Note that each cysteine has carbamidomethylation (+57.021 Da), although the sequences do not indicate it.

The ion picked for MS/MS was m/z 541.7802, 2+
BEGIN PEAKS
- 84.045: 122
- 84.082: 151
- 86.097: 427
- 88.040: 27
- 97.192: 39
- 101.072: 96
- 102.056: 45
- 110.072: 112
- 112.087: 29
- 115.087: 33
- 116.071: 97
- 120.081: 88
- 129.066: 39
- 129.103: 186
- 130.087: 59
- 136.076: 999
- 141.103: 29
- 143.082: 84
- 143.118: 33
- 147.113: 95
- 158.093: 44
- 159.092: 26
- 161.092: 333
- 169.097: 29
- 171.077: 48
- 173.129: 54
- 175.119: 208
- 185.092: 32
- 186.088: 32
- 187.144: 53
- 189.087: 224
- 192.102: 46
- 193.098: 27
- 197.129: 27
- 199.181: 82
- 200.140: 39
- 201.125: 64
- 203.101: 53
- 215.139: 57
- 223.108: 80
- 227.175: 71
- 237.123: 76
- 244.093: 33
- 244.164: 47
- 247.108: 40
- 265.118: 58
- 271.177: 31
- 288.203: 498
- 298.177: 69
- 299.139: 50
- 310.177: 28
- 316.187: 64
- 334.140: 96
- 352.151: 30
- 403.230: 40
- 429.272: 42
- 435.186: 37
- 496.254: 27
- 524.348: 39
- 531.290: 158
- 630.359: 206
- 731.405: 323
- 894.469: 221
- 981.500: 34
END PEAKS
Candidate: TSYTVQDLR
Match probability: 99%
Molecular formula: C46H75N13O17; Bond coverage: 8 of 8; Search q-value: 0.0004; Observed mass: 1081.546 Da; Specificity: one end was not made by the enzyme; Order taken from the database: none
Ion assignments: {"y1": 175.119, "y2": 288.203, "y3": 403.230, "y4": 531.290, "y5": 630.359, "y6": 731.405, "y7": 894.469, "y8": 981.500, "b2": 189.087, "b3": 352.151, "y1-NH3": 158.093, "y2-NH3": 271.177, "b2-H2O": 171.077, "b3-H2O": 334.140, "b4-H2O": 435.186, "a2": 161.092, "int. TV-CO": 173.129, "int. TV": 201.125, "int. YT-CO": 237.123, "int. QD": 244.093, "int. YT-H2O": 247.108, "int. YT": 265.118, "Q-NH3 immonium": 84.045, "L/I immonium": 86.097, "D immonium": 88.040, "Q immonium": 101.072, "R-NH3 immonium": 112.087, "Y immonium": 136.076}

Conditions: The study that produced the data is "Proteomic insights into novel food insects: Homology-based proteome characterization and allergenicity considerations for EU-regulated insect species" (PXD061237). Digestion of the proteins employed trypsin. These spectra were measured on Q Exactive HF.